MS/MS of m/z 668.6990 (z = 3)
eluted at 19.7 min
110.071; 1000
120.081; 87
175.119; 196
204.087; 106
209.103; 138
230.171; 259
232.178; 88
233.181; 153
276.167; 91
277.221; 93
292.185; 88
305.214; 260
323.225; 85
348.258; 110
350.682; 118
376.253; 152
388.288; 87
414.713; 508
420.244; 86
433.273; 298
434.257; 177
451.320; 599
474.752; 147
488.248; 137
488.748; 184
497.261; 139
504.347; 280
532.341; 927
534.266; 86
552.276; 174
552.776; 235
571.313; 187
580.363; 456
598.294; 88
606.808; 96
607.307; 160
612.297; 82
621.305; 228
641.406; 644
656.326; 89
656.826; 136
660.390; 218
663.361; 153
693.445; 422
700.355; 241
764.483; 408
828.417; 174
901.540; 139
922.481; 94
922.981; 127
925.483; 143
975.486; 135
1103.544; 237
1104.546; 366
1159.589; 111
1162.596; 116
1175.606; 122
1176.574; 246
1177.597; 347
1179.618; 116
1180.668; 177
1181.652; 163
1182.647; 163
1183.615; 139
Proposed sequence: (tmtpro)-EHEQFQHAIEK(tmtpro)
How sure: near certain, 99%
Other candidates: none close
PTMs: a TMTpro tag on the N-terminus and a TMTpro tag on K11; Precursor error: +1.5 ppm; Intensity explained: 43%; Bonds covered: 10 of 10; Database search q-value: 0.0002; Protein: Triple functional domain protein (TRIO, O75962); Observed mass: 2003.075 Da; Residues whose order the peaks leave open: none
Identified fragments: 451.320 y1, 580.363 y2, 693.445 y3, 764.483 y4, 901.540 y5, 434.257 b1, 571.313 b2, 700.355 b3, 350.682 b3++, 828.417 b4, 414.713 b4++, 975.486 b5, 488.248 b5++, 1103.544 b6, 552.276 b6++, 656.326 b8++, 612.297 b7-NH3++, 110.071 imm H, 120.081 imm F, 305.214 cleaved tag, 552.776 b6++ isotope, 656.826 b8++ isotope

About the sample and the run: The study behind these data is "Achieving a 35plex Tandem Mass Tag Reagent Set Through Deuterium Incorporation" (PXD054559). The sample analysed here came from Homo sapiens. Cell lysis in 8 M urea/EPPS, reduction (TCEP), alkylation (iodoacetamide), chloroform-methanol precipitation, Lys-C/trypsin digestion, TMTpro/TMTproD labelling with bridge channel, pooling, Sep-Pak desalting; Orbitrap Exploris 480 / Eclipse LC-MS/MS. Conditions of this sample: material: cells. The sample was digested using trypsin. Fragmentation was carried out by HCD.